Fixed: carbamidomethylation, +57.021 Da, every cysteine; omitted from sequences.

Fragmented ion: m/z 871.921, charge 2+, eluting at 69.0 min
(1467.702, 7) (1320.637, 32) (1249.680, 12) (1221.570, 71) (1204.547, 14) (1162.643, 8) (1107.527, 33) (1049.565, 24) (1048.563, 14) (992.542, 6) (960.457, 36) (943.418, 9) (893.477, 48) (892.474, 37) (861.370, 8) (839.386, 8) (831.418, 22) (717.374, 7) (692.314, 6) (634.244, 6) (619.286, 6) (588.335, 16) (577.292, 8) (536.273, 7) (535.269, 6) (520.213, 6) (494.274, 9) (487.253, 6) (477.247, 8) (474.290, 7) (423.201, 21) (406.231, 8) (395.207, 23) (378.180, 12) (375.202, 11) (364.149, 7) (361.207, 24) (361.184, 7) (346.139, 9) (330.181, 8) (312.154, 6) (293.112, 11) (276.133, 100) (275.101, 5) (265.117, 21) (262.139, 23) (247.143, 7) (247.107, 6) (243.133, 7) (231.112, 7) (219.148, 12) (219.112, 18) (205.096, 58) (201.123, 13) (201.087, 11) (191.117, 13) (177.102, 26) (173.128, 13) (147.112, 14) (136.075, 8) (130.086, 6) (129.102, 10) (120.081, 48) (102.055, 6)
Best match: GFAFVNFENENIVDK - very high
Molecular formula: C80H115N19O25
Calculated mass: 1741.8312 Da
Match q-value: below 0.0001
Protein match: Heterogeneous nuclear ribonucleoprotein A1-like (LOC116292888, A0A6P8HM69)
Order taken from the database: G1-F2
Peak labels: 147.112 -> y1, 262.139 -> y2, 361.207 -> y3, 474.290 -> y4, 588.335 -> y5, 717.374 -> y6, 831.418 -> y7, 960.457 -> y8, 1107.527 -> y9, 1221.570 -> y10, 1320.637 -> y11, 1467.702 -> y12, 205.096 -> b2, 276.133 -> b3, 423.201 -> b4, 129.102 -> y1-H2O, 130.086 -> y1-NH3, 1204.547 -> y10-NH3, 619.286 -> b6-NH3, 177.102 -> a2, 395.207 -> a4, 191.117 -> int(FA-CO), 219.112 -> int(FA), 219.148 -> int(FV-CO), 247.143 -> int(FV), 361.184 -> int(FVN), 102.055 -> immonium E, 120.081 -> immonium F
Another precursor seems to contribute: EYAESLGVPFLETSAK (2+, m/z 870.94): 293.112 -> b2, 364.149 -> b3, 535.269 -> y5, 892.474 -> y8, 1048.563 -> y10

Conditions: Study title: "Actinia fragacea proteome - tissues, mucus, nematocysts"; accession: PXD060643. The sample material stems from Actinia fragacea. The sample: material: nematocysts; extract: SDT buffer protein extract, trypsin digest. Digestion enzyme: trypsin. Data were collected on Q Exactive HF.